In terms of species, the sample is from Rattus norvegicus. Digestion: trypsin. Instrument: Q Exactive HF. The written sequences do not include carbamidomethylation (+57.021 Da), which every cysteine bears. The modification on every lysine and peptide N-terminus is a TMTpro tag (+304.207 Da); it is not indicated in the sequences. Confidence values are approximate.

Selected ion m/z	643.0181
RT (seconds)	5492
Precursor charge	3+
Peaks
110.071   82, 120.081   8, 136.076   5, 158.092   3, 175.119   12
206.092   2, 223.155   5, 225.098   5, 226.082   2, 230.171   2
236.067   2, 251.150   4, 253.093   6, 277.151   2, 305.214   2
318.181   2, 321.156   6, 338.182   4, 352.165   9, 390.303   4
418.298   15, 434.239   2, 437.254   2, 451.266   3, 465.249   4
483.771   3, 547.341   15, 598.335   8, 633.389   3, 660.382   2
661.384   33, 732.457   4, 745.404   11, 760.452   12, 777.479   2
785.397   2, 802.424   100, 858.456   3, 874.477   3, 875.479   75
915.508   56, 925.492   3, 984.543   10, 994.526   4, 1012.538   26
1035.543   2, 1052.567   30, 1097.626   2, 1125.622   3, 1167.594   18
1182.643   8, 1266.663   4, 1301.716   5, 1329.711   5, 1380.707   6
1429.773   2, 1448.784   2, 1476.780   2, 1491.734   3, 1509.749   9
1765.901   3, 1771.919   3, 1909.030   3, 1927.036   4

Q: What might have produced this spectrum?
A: IENVDHLGFFIYR, 99%

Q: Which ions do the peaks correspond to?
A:
ion	m/z
y6+	802.42
immonium H	110.07
b5+	875.48
y7+	915.51
b3+	661.38
y8+	1052.57
b6+	1012.54
y9+	1167.59
b2+	547.34
b1+	418.30
y1+	175.12
b4+	760.45
y5+	745.40
a6+	984.54
y12+	1509.75
int(GFF)	352.17
immonium F	120.08
y4+	598.34
b8+	1182.64
y2-NH3+	321.16
y11+	1380.71
int(DH)	253.09
immonium Y	136.08
int(HL-CO)	223.16
int(DH-CO)	225.10
a9+	1301.72
b9+	1329.71
int(HL)	251.15
int(LGFF)	465.25
y2+	338.18
parent+	1927.04
a1+	390.30
a4+	732.46
y10+	1266.66
b6-H2O+	994.53
y12-H2O+	1491.73
b7+	1125.62
y3+	451.27
b5-NH3+	858.46
a3+	633.39
y1-NH3+	158.09
whole tag	305.21
a10+	1448.78
y6-NH3+	785.40
y3-NH3+	434.24
b10+	1476.78
int(LGF)	318.18
y8-NH3+	1035.54
a7+	1097.63

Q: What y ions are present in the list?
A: y1, y2, y3, y4, y5, y6, y7, y8, y9, y10, y11 and y12.

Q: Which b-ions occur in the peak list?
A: b1, b2, b3, b4, b5, b6, b7, b8, b9 and b10.